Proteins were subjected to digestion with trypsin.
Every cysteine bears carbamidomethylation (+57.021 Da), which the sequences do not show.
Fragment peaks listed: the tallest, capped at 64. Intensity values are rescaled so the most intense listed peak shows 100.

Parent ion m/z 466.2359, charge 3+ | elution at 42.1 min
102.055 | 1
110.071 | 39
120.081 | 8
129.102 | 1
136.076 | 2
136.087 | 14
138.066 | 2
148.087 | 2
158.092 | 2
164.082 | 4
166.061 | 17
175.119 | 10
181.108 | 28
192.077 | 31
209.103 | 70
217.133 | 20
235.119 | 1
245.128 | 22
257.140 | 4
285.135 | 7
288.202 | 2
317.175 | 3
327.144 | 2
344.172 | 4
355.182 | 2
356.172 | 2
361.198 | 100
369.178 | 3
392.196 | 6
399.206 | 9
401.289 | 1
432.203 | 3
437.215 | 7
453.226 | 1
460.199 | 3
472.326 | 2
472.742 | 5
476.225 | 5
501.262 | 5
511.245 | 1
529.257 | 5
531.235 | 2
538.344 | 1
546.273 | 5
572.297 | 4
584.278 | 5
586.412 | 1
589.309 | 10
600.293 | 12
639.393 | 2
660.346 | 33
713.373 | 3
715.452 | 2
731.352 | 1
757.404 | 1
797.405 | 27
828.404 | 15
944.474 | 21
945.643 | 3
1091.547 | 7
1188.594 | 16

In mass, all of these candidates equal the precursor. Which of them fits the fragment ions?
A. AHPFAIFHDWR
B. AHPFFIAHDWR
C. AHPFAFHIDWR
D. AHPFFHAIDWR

Answer: D
In terms of matched b and y ions, the counts are 11 for A, 14 for B, 12 for C and 16 for D.

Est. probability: 0.99
Peak labels:
ion	m/z
imm(H)	110.071
imm(F)	120.081
y1-NH3	158.092
y1	175.119
a2	181.108
b2	209.103
int(PF-CO)	217.133
int(HP)	235.119
int(PF)	245.128
int(FH-CO)	257.140
int(FH)	285.135
y2-NH3	344.172
int(FHA)	356.172
y2	361.198
b6^2+	369.178
int(PFF)	392.196
y6^2+	399.206
int(FFH)	432.203
int(HAID)	437.215
b4	453.226
y7^2+	472.742
y3	476.225
int(HPFF)	529.257
y8^2+	546.273
a5	572.297
y4	589.309
b5	600.293
y5	660.346
int(PFFHAI)	713.373
y6	797.405
y7	944.474
y8	1091.547
y9	1188.594